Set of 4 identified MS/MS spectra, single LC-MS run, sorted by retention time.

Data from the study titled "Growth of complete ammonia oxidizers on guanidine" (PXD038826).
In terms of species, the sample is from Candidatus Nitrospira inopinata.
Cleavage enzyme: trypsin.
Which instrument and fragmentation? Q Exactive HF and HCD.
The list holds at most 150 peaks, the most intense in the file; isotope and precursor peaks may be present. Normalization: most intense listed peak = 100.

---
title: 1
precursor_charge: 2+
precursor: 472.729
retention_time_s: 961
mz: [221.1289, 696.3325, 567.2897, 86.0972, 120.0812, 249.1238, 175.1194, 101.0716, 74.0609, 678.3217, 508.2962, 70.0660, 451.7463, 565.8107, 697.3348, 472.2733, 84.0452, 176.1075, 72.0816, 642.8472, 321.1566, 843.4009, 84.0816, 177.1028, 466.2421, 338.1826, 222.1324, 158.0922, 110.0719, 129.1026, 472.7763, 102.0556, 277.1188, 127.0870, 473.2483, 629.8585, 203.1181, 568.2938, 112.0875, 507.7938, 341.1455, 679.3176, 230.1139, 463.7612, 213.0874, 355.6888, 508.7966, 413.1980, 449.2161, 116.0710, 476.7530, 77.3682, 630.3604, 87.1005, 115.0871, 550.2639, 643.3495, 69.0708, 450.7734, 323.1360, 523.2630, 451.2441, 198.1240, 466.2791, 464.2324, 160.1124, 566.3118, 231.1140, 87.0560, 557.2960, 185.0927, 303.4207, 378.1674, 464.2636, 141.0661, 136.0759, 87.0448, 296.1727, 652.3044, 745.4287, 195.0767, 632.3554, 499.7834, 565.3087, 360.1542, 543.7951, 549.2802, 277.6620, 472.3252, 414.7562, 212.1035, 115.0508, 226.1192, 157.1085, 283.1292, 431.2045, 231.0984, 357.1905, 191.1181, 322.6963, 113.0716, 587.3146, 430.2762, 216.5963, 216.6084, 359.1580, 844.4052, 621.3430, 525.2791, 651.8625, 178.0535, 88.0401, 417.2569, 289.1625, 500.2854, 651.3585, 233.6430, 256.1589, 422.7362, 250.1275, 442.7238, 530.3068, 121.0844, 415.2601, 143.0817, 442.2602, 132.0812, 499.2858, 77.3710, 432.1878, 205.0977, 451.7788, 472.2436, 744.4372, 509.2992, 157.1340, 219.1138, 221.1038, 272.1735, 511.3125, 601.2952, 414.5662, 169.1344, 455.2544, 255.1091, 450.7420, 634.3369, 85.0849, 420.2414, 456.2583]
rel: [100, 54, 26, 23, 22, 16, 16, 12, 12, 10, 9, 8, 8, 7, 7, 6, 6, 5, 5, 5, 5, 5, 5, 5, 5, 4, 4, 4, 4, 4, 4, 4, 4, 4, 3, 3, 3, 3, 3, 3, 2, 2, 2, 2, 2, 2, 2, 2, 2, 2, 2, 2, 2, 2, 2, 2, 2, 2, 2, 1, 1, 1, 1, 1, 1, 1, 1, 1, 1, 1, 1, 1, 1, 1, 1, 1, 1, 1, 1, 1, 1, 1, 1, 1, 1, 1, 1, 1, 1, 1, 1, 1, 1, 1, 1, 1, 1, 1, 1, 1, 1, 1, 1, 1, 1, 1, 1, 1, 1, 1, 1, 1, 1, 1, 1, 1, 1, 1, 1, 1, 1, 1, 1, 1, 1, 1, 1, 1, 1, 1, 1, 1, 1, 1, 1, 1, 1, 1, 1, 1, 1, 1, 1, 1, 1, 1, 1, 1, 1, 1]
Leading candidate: TFETQYR (very strong)
Peak identities: a1 (74.0609); immonium E-H2O (84.0452); immonium Q (101.0716); immonium E (102.0556); immonium R-NH3 (112.0875); immonium F (120.0812); immonium F M+1 (121.0844); immonium Y (136.0759); y1-H2O (157.1085); y1-NH3 (158.0922); y1 (175.1194); internal-TQ-H2O (212.1035); internal-ET-H2O (213.0874); a2 (221.1289); a2 M+1 (222.1324); internal-TQ (230.1139); internal-ET (231.0984); b2-H2O (231.1140); b2 (249.1238); b2 M+1 (250.1275); internal-FE (277.1188); y2-NH3 (321.1566); y2 (338.1826); internal-ETQ-H2O (341.1455); internal-ETQ (359.1580); b3-H2O (360.1542); b3 (378.1674); y6-H2O^2+ (413.1980); y3-NH3 (449.2161); y3 (466.2421); y4-H2O (549.2802); y4-NH3 (550.2639); y4 (567.2897); y4 M+1 (568.2938); y5-H2O (678.3217); y5 (696.3325); y5 M+1 (697.3348); y6 (843.4009); y6 M+1 (844.4052)

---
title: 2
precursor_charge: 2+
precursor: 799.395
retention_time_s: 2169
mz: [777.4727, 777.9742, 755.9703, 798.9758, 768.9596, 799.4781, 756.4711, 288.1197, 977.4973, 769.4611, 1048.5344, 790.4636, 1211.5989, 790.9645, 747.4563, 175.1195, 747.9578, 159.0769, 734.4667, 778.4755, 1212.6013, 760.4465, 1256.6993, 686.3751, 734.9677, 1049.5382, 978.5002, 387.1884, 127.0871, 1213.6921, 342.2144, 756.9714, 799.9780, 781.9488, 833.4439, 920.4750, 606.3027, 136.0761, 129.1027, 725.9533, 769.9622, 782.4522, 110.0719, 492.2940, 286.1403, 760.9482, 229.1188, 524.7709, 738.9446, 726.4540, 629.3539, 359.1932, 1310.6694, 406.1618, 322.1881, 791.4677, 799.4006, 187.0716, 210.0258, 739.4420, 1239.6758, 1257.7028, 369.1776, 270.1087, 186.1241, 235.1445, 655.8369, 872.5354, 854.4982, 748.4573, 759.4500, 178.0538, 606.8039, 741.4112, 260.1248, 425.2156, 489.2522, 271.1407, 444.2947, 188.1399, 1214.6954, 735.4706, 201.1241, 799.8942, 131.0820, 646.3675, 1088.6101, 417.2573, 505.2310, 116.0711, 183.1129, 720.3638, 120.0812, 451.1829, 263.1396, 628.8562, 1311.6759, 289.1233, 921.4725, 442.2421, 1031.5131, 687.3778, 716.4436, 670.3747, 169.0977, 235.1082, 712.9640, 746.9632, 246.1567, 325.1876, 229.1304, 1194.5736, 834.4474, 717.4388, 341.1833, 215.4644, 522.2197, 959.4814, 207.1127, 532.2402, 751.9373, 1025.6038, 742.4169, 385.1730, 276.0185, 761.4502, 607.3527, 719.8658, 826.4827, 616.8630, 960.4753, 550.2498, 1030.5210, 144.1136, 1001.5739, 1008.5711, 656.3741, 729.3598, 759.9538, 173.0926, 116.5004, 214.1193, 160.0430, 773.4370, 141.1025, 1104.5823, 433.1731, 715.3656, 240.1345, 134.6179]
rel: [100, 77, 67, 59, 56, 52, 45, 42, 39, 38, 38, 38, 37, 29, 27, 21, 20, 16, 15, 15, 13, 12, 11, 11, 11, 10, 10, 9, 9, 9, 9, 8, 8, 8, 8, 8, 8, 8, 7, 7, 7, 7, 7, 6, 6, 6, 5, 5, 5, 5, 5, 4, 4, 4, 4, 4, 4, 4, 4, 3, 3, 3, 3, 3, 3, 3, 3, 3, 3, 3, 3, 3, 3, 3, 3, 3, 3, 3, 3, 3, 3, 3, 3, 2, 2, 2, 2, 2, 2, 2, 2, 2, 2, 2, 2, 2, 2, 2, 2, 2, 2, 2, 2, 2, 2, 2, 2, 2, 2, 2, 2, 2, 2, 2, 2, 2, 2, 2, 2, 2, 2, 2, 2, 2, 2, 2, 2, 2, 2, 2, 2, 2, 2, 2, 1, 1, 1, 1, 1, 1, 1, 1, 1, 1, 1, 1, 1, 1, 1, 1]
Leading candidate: TGEVYAGSFGHGIFR (very strong)
Peak identities: immonium H (110.0719); immonium F (120.0812); a2 (131.0820); immonium Y (136.0761); b2 (159.0769); y1 (175.1195); a3 (260.1248); b3-H2O (270.1087); internal-GEV (286.1403); b3 (288.1197); b3 M+1 (289.1233); y2 (322.1881); a4 (359.1932); b4-H2O (369.1776); b4 (387.1884); y9^2+ (489.2522); y4 (492.2940); y10^2+ (524.7709); b5-H2O (532.2402); b5 (550.2498); y11^2+ (606.3027); y11^2+ M+1 (606.8039); y5 (629.3539); y12^2+ (655.8369); y6 (686.3751); y6 M+1 (687.3778); y13^2+ (720.3638); y7 (833.4439); y7 M+1 (834.4474); y8 (920.4750); y8 M+1 (921.4725); y9-H2O (959.4814); y9 (977.4973); y9 M+1 (978.5002); y10-H2O (1030.5210); y10-NH3 (1031.5131); y10 (1048.5344); y10 M+1 (1049.5382); y11-NH3 (1194.5736); y11 (1211.5989); y11 M+1 (1212.6013); y12 (1310.6694); y12 M+1 (1311.6759)

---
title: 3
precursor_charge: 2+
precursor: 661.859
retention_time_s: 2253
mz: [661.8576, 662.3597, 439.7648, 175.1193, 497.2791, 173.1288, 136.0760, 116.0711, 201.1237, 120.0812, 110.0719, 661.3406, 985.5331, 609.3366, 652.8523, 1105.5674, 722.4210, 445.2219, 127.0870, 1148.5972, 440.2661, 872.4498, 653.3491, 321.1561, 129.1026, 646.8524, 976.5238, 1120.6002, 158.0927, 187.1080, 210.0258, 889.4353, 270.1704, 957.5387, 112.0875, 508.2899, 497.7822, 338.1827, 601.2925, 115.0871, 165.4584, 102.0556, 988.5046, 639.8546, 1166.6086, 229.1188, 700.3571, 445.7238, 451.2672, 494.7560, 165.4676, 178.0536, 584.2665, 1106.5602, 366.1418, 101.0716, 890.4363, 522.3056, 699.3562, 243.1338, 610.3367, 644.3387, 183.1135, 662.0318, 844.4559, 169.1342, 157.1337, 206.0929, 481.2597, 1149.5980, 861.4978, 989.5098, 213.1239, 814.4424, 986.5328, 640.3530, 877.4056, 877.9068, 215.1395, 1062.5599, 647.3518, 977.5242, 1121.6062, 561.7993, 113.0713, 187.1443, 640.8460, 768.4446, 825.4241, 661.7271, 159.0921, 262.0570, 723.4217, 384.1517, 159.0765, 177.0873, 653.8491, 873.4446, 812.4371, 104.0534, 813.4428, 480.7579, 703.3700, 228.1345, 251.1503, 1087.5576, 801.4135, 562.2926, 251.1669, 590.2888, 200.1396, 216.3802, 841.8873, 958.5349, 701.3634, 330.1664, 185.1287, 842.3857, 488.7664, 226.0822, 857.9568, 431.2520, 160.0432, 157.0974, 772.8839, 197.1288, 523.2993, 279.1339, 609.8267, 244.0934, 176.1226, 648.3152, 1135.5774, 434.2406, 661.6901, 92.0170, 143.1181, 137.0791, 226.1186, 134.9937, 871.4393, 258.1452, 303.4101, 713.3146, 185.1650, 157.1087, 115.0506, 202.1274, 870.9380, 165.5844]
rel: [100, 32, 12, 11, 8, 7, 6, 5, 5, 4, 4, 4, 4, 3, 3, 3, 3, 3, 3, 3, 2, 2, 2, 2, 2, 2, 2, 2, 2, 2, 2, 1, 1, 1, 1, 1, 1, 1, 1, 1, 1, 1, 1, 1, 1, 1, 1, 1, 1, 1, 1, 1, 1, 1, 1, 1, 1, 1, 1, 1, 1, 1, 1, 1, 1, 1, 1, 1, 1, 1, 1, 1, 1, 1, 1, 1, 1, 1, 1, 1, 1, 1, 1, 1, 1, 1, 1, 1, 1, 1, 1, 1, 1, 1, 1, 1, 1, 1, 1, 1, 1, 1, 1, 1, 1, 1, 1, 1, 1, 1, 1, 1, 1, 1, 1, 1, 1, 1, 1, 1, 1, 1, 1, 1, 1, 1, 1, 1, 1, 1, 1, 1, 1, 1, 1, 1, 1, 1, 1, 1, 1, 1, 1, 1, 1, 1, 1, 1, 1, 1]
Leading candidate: SLEDRISALYR (very strong)
Peak identities: immonium E (102.0556); immonium R-NH3 (112.0875); immonium Y (136.0760); immonium Y M+1 (137.0791); y1-H2O (157.1087); internal-AL-CO (157.1337); y1-NH3 (158.0927); internal-SA (159.0765); a2 (173.1288); y1 (175.1193); y1 M+1 (176.1226); b2-H2O (183.1135); internal-AL (185.1287); b2 (201.1237); b2 M+1 (202.1274); internal-LE-CO (215.1395); internal-LE (243.1338); y2-NH3 (321.1561); b3 (330.1664); y2 (338.1827); y7-NH3^2+ (431.2520); y3-NH3 (434.2406); y7^2+ (439.7648); y7^2+ M+1 (440.2661); y3 (451.2672); y8-NH3^2+ (488.7664); y8^2+ (497.2791); y8^2+ M+1 (497.7822); y4 (522.3056); y9^2+ (561.7993); b5-NH3 (584.2665); b5 (601.2925); y5 (609.3366); y10-NH3^2+ (609.8267); y5 M+1 (610.3367); p-H2O^2+ (652.8523); p-H2O^2+ M+1 (653.3491); p-H2O^2+ M+2 (653.8491); p^2+ (661.8576); p^2+ M+1 (662.3597); y6 (722.4210); y6 M+1 (723.4217); b7 (801.4135); a8 (844.4559); y7-NH3 (861.4978); b8 (872.4498); a9 (957.5387); a9 M+1 (958.5349); y8-NH3 (976.5238); y8-NH3 M+1 (977.5242); b9 (985.5331); b9 M+1 (986.5328); y9-NH3 (1105.5674); a10 (1120.6002); a10 M+1 (1121.6062); b10 (1148.5972); b10 M+1 (1149.5980)

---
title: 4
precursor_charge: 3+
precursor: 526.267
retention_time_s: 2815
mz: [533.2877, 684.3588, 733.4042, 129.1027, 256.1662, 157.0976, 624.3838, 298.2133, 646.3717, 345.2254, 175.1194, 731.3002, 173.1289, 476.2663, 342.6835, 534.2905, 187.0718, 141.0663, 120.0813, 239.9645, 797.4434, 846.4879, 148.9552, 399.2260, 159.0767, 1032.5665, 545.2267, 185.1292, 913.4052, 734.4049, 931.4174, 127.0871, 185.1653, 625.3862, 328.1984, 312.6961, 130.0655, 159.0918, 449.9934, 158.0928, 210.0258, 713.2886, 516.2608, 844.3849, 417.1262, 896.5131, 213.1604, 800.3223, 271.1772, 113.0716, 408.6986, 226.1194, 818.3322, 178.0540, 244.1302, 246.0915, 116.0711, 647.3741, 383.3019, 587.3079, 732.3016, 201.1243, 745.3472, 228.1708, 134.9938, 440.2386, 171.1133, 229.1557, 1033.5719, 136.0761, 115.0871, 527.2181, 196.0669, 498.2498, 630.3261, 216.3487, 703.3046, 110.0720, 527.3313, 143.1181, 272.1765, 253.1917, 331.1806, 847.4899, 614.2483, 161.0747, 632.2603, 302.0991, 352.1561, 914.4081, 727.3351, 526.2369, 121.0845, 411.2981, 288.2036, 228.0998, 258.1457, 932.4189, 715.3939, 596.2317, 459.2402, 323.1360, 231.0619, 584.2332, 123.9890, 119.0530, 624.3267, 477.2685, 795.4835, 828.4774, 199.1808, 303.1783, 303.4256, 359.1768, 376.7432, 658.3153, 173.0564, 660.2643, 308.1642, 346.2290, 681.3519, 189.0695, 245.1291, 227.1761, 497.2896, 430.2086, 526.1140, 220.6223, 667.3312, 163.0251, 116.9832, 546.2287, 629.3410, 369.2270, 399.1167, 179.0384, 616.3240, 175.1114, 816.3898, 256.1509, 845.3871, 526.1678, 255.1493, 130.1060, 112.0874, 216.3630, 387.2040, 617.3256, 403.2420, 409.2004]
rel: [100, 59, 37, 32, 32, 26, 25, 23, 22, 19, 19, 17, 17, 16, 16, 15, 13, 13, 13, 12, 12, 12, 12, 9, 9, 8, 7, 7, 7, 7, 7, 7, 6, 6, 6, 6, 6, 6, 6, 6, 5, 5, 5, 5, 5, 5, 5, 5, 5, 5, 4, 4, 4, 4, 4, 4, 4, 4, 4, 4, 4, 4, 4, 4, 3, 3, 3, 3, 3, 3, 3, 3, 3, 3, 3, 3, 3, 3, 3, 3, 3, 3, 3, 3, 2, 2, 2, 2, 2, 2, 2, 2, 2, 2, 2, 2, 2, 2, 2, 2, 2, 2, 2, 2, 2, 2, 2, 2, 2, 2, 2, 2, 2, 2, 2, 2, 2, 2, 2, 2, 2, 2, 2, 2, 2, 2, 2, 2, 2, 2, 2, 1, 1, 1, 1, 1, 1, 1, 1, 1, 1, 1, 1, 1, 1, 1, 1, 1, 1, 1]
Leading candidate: ADDDKWISIGMGLR (very strong)
Peak identities: immonium R-NH3 (112.0874); internal-IG-CO (143.1181); y1-NH3 (158.0928); a2 (159.0767); immonium W (159.0918); internal-GM-CO (161.0747); internal-IG (171.1133); internal-IS-CO (173.1289); y1 (175.1194); b2 (187.0718); internal-GM (189.0695); internal-IS (201.1243); internal-DD (231.0619); internal-DK (244.1302); internal-GMG (246.0915); internal-SIG (258.1457); y2-NH3 (271.1772); y2 (288.2036); b3 (302.0991); y3-NH3 (328.1984); y3 (345.2254); y3 M+1 (346.2290); internal-IGMG (359.1768); internal-WIS (387.2040); b4-H2O (399.1167); b4 (417.1262); internal-DKW (430.2086); y4-NH3 (459.2402); y4 (476.2663); y4 M+1 (477.2685); y5-NH3 (516.2608); y5 (533.2877); y5 M+1 (534.2905); b5 (545.2267); b5 M+1 (546.2287); y6-NH3 (629.3410); y6 (646.3717); y6 M+1 (647.3741); a6 (703.3046); b6-H2O (713.2886); y7-H2O (715.3939); b6 (731.3002); b6 M+1 (732.3016); y7 (733.4042); y7 M+1 (734.4049); a7 (816.3898); y8-H2O (828.4774); b7 (844.3849); b7 M+1 (845.3871); y8 (846.4879); y8 M+1 (847.4899); b8-H2O (913.4052); b8-H2O M+1 (914.4081); b8 (931.4174); b8 M+1 (932.4189); y9 (1032.5665); y9 M+1 (1033.5719)